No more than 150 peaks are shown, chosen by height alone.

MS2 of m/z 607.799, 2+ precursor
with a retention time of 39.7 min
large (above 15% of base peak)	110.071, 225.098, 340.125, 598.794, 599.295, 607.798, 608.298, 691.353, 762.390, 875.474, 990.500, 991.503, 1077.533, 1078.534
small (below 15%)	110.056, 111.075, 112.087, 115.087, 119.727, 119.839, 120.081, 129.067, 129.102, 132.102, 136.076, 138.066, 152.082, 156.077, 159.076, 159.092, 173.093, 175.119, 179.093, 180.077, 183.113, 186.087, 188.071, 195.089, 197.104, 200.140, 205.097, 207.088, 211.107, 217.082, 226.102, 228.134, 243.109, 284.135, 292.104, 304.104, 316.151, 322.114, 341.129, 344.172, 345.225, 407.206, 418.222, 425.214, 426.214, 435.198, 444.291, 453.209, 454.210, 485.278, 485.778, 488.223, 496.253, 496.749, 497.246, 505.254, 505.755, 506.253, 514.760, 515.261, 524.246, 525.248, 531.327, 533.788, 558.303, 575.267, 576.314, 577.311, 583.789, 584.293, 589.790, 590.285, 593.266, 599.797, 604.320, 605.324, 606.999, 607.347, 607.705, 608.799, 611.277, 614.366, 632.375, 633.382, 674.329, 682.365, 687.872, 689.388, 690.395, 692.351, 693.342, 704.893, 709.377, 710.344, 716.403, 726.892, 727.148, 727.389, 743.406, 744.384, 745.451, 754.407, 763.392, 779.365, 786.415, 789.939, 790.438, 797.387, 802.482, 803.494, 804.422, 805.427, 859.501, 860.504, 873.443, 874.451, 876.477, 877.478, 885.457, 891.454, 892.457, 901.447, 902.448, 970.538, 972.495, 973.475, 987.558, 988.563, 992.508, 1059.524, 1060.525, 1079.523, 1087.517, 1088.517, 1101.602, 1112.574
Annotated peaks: 205.097 y1+, 418.222 y3+, 505.254 y4+, 604.320 y5+, 691.353 y6+, 762.390 y7+, 875.474 y8+, 990.500 y9+, 1077.533 y10+, 225.098 b2+, 340.125 b3+, 453.209 b4+, 524.246 b5+, 611.277 b6+, 710.344 b7+, 797.387 b8+, 505.755 b10++, 344.172 y2-NH3+, 488.223 y4-NH3+, 674.329 y6-NH3+, 744.384 y7-H2O+, 972.495 y9-H2O+, 973.475 y9-NH3+, 1059.524 y10-H2O+, 207.088 b2-H2O+, 322.114 b3-H2O+, 435.198 b4-H2O+, 593.266 b6-H2O+, 779.365 b8-H2O+, 197.104 a2+, 425.214 a4+, 496.253 a5+, 598.794 prec-H2O++, 607.798 prec++, 159.076 int(AS), 316.151 int(SDI), 110.071 imm H, 112.087 imm R-NH3, 159.092 imm W, 111.075 imm H isotope, 226.102 b2+ isotope, 341.129 b3+ isotope, 426.214 a4+ isotope, 454.210 b4+ isotope, 506.253 b10++ isotope, 525.248 b5+ isotope, 599.295 prec-H2O++ isotope, 599.797 prec-H2O++ 2nd isotope, 605.324 y5+ isotope, 608.298 prec++ isotope, 608.799 prec++ 2nd isotope, 692.351 y6+ isotope, 763.392 y7+ isotope, 876.477 y8+ isotope, 877.478 y8+ 2nd isotope, 991.503 y9+ isotope, 992.508 y9+ 2nd isotope, 1060.525 y10-H2O+ isotope, 1078.534 y10+ isotope
First choice: HSDIASVSGRW (0.99)
Elemental formula: C52H79N17O17; Monoisotopic mass: 1213.5840 Da; Intensity explained: 75%; Bonds covered: 9 of 10; From protein: Protein bicaudal C homolog 1 (BICC1, Q9H694); Location: 964-974; Species: Homo sapiens; Measured neutral mass: 1213.583 Da; Order not shown by the fragments: G9-R10

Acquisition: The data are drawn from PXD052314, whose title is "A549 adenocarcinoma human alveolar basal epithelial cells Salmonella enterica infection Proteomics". Species listed for the study: Escherichia coli and Homo sapiens. Recorded for this sample: strain: A549; material: cells. No digest: the peptides were measured without adding a protease. Fragmentation was carried out by HCD, with Orbitrap Exploris 480 as the instrument.